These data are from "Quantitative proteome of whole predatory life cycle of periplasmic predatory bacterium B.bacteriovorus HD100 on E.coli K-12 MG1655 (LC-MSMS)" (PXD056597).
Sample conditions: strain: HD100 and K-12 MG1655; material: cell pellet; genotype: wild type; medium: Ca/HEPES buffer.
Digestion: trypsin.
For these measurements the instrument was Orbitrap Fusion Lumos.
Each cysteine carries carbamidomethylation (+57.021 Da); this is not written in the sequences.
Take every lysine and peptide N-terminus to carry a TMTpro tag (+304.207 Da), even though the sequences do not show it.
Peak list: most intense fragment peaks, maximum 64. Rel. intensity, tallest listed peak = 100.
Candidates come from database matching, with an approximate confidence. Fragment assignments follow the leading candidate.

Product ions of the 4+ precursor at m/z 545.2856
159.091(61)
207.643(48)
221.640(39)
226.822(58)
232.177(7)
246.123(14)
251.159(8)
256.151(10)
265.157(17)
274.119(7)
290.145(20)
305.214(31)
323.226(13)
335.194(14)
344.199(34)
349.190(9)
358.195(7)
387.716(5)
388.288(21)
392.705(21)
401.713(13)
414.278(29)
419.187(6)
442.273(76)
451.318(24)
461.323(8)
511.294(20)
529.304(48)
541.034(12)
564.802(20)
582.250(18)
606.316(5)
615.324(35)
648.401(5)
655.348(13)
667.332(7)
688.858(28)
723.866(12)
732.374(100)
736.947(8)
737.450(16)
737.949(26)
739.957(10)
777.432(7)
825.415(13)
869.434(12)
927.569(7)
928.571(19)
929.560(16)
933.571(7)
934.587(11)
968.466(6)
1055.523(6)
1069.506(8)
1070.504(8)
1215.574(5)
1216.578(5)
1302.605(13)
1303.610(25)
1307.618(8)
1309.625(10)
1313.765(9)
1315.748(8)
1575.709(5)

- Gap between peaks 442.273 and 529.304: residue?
  Taking the difference yields 87.031, in agreement with serine (S), residue mass 87.032.

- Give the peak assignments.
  {"y2 +DR": 290.145, "y3 +E": 419.187, "y4 +Y": 582.250, "y6^2+ +NK": 564.802, "y7^2+ +T": 615.324, "y8^2+ +F": 688.858, "y9^2+ +S": 732.374, "y10^2+ +W": 825.415, "b1 +H": 442.273, "b1^2+": 221.640, "b2 +S": 529.304, "b2^2+": 265.157, "b3^2+ +W": 358.195, "b4^2+ +S": 401.713, "y7-H2O^2+": 606.316, "y9-NH3^2+": 723.866, "b2-H2O": 511.294, "b2-H2O^2+": 256.151, "b3-H2O^2+": 349.190, "b4-H2O^2+": 392.705, "a1": 414.278, "int. SW-CO": 246.123, "int. SW": 274.119, "int. TNK": 648.401, "imm W": 159.091, "cleaved tag": 305.214}

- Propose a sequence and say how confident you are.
  HSWSFTNKYEDR, very strong

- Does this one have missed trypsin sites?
  Yes; the enzyme missed 1, after K8.

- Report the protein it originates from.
  Uncharacterized protein (Bd2726, Q6MJP4), residues 730 to 741.

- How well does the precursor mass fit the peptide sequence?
  Calculated m/z 545.2861 implies an error of -0.8 ppm.